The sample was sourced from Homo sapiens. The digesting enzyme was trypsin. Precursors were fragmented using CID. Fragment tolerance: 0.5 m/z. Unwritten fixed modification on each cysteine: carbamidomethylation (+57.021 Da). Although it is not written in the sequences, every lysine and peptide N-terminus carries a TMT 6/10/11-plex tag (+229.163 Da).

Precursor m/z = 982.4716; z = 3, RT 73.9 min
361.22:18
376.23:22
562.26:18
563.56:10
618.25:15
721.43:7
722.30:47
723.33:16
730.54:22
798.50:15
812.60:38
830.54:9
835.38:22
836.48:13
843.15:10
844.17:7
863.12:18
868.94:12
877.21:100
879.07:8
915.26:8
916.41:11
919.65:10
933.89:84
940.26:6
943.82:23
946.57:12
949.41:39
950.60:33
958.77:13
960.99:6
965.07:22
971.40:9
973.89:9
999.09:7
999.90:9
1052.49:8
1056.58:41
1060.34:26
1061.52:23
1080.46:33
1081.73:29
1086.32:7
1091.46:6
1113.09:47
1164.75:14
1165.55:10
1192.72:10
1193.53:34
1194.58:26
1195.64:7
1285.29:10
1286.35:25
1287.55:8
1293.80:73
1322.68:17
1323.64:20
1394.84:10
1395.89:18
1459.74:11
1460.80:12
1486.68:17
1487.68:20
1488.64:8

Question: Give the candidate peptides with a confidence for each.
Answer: MPCPQGCPESLHELMNLCWK
Confidence: very strong, 99%
Competing matches: n/a

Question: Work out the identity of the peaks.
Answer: b13++ 877.21, b14++ 933.89, y3 722.30, y5 949.41, b12++ 812.60, y7 1193.53, y6 1080.46, b7 1060.34, y7 13C 1194.58, b9 1286.35, y13++ 943.82, y1 376.23, y9++ 730.54, y4 835.38, y2 562.26, b1 361.22, y8 1322.68, b11 1486.68, y3 13C 723.33, b3 618.25, y17++ 1164.75, y4 13C 836.48, y9 13C 1460.80, y9 1459.74, b18++ 1192.72, y11++ 830.54, y15++ 1052.49, b15++ 999.09, y9-H2O++ 721.43